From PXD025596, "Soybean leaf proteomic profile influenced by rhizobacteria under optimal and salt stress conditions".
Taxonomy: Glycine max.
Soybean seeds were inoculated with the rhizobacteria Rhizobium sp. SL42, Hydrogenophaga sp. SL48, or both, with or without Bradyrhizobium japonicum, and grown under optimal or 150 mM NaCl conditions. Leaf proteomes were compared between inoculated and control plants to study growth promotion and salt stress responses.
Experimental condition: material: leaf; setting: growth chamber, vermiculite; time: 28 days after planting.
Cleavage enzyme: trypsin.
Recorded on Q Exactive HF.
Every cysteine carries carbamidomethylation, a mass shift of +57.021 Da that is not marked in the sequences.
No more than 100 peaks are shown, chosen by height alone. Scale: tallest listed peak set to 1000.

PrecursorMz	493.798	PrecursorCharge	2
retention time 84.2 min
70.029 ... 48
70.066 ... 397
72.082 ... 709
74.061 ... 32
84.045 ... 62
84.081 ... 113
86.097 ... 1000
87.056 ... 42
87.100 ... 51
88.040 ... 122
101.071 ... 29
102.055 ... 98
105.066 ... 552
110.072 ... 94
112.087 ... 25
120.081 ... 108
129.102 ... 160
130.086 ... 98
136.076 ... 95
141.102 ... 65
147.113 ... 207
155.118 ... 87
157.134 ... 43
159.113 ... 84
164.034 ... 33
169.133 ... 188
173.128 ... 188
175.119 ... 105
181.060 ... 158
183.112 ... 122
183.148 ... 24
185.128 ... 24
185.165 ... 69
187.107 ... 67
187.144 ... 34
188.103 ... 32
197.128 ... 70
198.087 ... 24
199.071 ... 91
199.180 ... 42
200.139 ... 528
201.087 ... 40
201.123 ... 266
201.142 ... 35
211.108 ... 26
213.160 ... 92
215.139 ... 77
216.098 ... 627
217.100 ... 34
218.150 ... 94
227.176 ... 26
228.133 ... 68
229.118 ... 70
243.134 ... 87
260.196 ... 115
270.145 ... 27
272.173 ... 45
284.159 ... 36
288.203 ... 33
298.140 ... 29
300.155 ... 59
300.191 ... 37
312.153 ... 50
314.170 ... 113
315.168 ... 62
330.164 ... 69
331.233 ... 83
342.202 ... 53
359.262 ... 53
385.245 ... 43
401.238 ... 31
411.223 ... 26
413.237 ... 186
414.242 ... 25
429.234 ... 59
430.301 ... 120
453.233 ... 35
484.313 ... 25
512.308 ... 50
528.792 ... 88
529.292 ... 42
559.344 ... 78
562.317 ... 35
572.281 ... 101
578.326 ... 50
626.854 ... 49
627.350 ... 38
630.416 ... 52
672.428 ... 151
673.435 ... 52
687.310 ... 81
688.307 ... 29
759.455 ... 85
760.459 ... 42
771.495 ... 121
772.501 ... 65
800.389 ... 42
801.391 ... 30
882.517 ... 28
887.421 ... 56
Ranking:
  SQVLEAVLK (confident, 99%)
Modifications: none
Chemical formula: C44H79N11O14
Theoretical neutral mass: 985.5808 Da
Matched intensity: 44%
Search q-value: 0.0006
Peaks accounted for: 86.097 [imm L/I] | 72.082 [imm V] | 216.098 [b2] | 147.113 [y1] | 413.237 [VLEA internal] | 129.102 [y1-H2O] | 672.428 [y6] | 771.495 [y7] | 430.301 [y4] | 260.196 [y2] | 314.170 [LEA internal] | 84.081 [imm K-NH3] | 102.055 [imm E] | 130.086 [y1-NH3] | 199.071 [b2-NH3] | 559.344 [y5] | 772.501 [y7 isotope] | 84.045 [imm E-H2O] | 315.168 [b3] | 300.155 [EAV internal] | 342.202 [VLE internal] | 359.262 [y3] | 673.435 [y6 isotope] | 87.100 [imm L/I isotope] | 217.100 [b2 isotope] | 188.103 [a2] | 101.071 [imm Q] | 298.140 [b3-NH3] | 411.223 [b4-NH3] | 414.242 [VLEA internal isotope] | 198.087 [b2-H2O]
Apparently also in the isolation window: VSLDFYSR, charge 2, m/z 493.75; its peaks: 175.119 [y1] | 187.107 [b2] | 300.191 [b3] | 572.281 [y4] | 687.310 [y5] | 800.389 [y6] | 887.421 [y7]